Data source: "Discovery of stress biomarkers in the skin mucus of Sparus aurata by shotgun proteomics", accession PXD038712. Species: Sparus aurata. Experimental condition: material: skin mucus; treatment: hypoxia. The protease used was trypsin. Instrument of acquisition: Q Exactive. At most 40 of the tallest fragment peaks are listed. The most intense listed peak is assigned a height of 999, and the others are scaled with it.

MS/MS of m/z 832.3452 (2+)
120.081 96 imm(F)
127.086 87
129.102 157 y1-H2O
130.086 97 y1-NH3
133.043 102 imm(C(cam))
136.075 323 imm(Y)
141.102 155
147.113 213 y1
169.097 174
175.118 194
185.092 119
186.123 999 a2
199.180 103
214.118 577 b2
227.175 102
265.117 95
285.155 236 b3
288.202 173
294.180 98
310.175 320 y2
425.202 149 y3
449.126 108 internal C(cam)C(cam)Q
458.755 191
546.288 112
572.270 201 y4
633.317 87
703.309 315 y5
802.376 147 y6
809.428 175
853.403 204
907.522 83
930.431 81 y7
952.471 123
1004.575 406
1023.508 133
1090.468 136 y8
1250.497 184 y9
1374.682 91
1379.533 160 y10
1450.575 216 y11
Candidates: {"NVAEC(cam)C(cam)QVMFDYK": "probable, 90%"}
Formula: C70H106N18O23S3; Monoisotopic mass: 1662.6840 Da; Mass error: -4.9 ppm; Share of listed intensity explained: 62%; Backbone bonds with an ion: 11 of 12; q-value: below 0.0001; Protein: SH3 domain containing 21 (sh3d21, A0A671XES5); Protein's organism: Sparus aurata; Observed mass: 1662.676 Da; Order not fixed by the main ion series: N1-V2